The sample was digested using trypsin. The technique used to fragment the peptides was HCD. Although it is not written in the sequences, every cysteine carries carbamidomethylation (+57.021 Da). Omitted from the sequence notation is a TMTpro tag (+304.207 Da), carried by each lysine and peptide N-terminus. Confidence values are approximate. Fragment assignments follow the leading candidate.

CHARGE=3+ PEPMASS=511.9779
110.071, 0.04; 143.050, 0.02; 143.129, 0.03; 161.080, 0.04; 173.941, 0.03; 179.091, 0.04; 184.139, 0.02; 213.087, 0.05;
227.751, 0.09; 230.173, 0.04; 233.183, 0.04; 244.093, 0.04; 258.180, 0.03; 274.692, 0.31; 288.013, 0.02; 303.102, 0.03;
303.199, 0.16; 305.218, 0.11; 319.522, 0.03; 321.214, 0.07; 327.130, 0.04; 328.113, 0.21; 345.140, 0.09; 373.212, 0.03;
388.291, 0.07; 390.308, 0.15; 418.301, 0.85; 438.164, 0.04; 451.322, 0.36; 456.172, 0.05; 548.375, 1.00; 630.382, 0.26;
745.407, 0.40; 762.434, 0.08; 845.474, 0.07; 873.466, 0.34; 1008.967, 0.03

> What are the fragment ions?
[(451.322, "y1"), (548.375, "y2"), (274.692, "y2++"), (418.301, "b1"), (630.382, "b3"), (745.407, "b4"), (873.466, "b5"), (390.308, "a1"), (845.474, "a5"), (213.087, "int PD"), (244.093, "int DQ"), (328.113, "int PDD"), (456.172, "int PDDQ"), (305.218, "cleaved tag")]

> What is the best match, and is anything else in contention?
- LPDDQIPK - very strong